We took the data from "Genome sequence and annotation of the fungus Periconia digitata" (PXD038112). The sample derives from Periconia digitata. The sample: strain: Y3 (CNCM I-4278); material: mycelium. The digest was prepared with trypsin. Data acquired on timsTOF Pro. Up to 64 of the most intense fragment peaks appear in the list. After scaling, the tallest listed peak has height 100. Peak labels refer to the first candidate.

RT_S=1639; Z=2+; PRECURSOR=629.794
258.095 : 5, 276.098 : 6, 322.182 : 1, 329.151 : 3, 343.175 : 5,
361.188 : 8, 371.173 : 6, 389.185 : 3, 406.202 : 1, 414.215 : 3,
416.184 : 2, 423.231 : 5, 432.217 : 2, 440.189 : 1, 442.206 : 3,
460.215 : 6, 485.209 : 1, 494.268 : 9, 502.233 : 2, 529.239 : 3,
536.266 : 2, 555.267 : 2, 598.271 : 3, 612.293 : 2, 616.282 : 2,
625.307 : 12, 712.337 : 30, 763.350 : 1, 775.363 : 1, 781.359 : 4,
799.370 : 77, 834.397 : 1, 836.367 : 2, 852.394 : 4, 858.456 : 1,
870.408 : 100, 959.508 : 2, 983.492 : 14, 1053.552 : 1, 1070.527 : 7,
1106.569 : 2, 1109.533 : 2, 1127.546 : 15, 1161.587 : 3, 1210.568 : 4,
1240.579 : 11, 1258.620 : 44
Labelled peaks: 322.182 y2 +FR, 423.231 y3 +T, 494.268 y4 +A, 625.307 y5 +M, 712.337 y6 +S, 799.370 y7 +S, 870.408 y8 +A, 983.492 y9 +I, 1070.527 y10 +S, 1127.546 y11 +G, 276.098 b3 +MGS, 389.185 b4 +I, 460.215 b5 +A, 836.367 b9, 406.202 y3-NH3, 781.359 y7-H2O, 852.394 y8-H2O, 1109.533 y11-H2O, 555.267 y11-H2O++, 371.173 b4-H2O, 442.206 b5-H2O, 529.239 b6-H2O, 616.282 b7-H2O, 361.188 a4
Candidates, best first:
1. MGSIASSMATFR (99%)
Share of listed intensity explained: 76%
Cleavages seen: 10 of 11
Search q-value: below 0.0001
From protein: Uncharacterized protein (PDIGIT_LOCUS7225, A0A9W4UDG2)
Residues: 457-468
Measured neutral mass: 1257.573 Da
Residues whose order the peaks leave open: F11-R12